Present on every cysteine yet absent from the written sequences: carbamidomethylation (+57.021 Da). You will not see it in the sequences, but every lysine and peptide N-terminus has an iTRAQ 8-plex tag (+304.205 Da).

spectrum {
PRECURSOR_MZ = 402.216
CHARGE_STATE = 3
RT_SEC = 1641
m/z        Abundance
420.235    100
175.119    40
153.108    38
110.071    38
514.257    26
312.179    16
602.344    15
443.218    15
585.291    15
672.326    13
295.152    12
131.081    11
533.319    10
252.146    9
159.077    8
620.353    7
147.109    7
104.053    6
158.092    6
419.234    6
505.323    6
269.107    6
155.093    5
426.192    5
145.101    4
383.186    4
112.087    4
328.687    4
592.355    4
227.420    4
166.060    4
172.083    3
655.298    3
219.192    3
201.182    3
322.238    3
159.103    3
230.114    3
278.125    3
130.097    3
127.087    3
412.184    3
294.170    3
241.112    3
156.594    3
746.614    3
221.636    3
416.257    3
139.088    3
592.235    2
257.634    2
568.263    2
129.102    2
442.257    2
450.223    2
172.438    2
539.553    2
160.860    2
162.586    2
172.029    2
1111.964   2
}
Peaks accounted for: 175.119 [y1 +R], 312.179 [y2 +H], 156.594 [y2++], 443.218 [y3 +M], 514.257 [y4 +A], 257.634 [y4++], 585.291 [y5 +A], 672.326 [y6 +S], 420.235 [b1 +D], 533.319 [b2 +L], 620.353 [b3 +S], 158.092 [y1-NH3], 294.170 [y2-H2O], 295.152 [y2-NH3], 426.192 [y3-NH3], 568.263 [y5-NH3], 655.298 [y6-NH3], 602.344 [b3-H2O], 505.323 [a2], 592.355 [a3], 131.081 [int SA-CO], 159.077 [int SA], 230.114 [int SAA], 241.112 [int MH-CO], 269.107 [int MH], 104.053 [imm(M)], 110.071 [imm(H)], 112.087 [imm(R-NH3)]
Proposed sequence: DLSAAMHR
Probability correct: 99%
Modifications: only the fixed ones
Theoretical neutral mass: 1203.6337 Da
Explained intensity: 72%
Bonds covered: 7 of 7
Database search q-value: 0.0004
Residues the ladder does not order: none

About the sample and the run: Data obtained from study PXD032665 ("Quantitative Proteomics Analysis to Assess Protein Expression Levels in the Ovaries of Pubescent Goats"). organism=Capra hircus. The sample: strain: Anhui white goat; material: ovary; itraq mix: prepubertal and pubertal ovaries. Digestion was done with trypsin. Measurements were performed with Q Exactive HF as the instrument.